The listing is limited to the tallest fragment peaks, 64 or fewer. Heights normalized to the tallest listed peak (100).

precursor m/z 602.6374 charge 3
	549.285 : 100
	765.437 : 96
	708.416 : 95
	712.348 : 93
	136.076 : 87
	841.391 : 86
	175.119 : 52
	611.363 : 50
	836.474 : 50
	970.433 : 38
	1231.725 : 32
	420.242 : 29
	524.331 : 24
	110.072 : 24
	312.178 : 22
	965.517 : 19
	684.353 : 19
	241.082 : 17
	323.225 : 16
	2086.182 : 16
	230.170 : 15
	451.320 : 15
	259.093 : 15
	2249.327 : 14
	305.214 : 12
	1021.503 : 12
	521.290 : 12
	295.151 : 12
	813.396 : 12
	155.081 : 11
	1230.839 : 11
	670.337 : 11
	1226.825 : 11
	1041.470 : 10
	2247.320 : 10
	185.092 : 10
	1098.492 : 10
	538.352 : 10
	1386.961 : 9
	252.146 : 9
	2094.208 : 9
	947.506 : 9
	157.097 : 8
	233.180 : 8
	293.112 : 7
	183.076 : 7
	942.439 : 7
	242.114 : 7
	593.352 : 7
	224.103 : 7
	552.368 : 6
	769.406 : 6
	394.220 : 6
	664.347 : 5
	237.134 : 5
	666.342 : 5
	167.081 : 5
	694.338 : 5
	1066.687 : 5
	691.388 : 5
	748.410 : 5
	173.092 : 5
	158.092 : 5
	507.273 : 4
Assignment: [+304.2071]-DEYEEAGPSIVHR (confidence 0.99)
Molecular formula: C72[13C]7H121N19[15N]2O27
Theoretical neutral mass: 1804.8916 Da
Cleavages seen: 11 of 12
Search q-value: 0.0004
Protein match: Actin, alpha cardiac muscle 1-like (LOC103048125, A0A9F2WJ48)
Protein positions: 185-197
Organism: Python bivittatus
Stretches of unproven order: I10-V11
Annotated peaks: {"110.072": "Imm-H", "136.076": "Imm-Y", "155.081": "int(GP)", "157.097": "int(PS-CO)", "158.092": "y1-NH3", "167.081": "int(PS-H2O)", "175.119": "y1", "185.092": "int(PS)", "224.103": "int(GPS-H2O)", "237.134": "int(VH)", "241.082": "int(EE-H2O)", "242.114": "int(GPS)", "259.093": "int(EE)", "293.112": "int(EY)", "295.151": "y2-NH3", "305.214": "whole tag", "312.178": "y2", "394.220": "y3-NH3", "420.242": "b1", "521.290": "a2", "524.331": "y4", "549.285": "b2", "593.352": "y5-H2O", "611.363": "y5", "684.353": "a3", "691.388": "y6-NH3", "694.338": "b3-H2O", "708.416": "y6", "712.348": "b3", "748.410": "y7-NH3", "765.437": "y7", "813.396": "a4", "836.474": "y8", "841.391": "b4", "942.439": "a5", "947.506": "y9-H2O", "965.517": "y9", "970.433": "b5", "1041.470": "b6", "1098.492": "b7"}

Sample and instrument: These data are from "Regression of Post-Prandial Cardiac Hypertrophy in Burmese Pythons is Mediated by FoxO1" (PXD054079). The analysed material came from Python bivittatus. Sample details: material: heart ventricle tissue; mixed: pooled feeding timepoints (TMT multiplex). Enzymatic digestion was performed using trypsin. The instrument used was Q Exactive HF-X. The peak lists were processed by MaxQuant, which moves fragments of known charge to their 1+ m/z.